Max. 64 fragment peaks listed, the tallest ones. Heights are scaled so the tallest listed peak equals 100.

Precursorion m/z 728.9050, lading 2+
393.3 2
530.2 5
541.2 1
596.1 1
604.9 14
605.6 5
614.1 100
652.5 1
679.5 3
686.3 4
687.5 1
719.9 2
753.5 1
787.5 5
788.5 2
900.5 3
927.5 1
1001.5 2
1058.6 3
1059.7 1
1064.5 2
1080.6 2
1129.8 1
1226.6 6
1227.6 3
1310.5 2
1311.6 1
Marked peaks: y3 393.3, y4 530.2, y6 686.3, y7 787.5, y8 900.5, y10 1058.6, y12 1226.6, y12 2+ 614.1, y13 2+ 679.5, b10 927.5, b11 1064.5, y12-H2O 2+ 604.9, parent-H2O 2+ 719.9, y7 isotope 788.5, y10 isotope 1059.7, y12 isotope 1227.6
Sequence: VMPAGTLTGVHFVK
Assignment confidence: high, 99%
Other candidates: none close
Mods: none | Explained intensity: 89% | Cleavages seen: 8 of 13 | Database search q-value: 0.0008 | Protein: Carbohydrate-binding module family 13 protein (M408DRAFT_26567, A0A0C2WEV1) | Residues: 233-246 | Organism: Serendipita vermifera | Observed mass: 1455.795 Da

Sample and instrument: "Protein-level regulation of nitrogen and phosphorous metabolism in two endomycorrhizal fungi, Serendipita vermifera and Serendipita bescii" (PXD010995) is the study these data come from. Source species: Serendipita vermifera MAFF 305830. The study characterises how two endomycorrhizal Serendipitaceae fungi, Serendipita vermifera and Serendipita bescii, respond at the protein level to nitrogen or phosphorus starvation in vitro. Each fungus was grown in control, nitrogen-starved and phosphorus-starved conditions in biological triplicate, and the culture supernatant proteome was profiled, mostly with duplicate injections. Conditions of this sample: method: 2D LC-MS/MS, LTQ Orbitrap. Protein cleavage by trypsin. Fragments were measured at unit resolution, so match them within 0.5 m/z.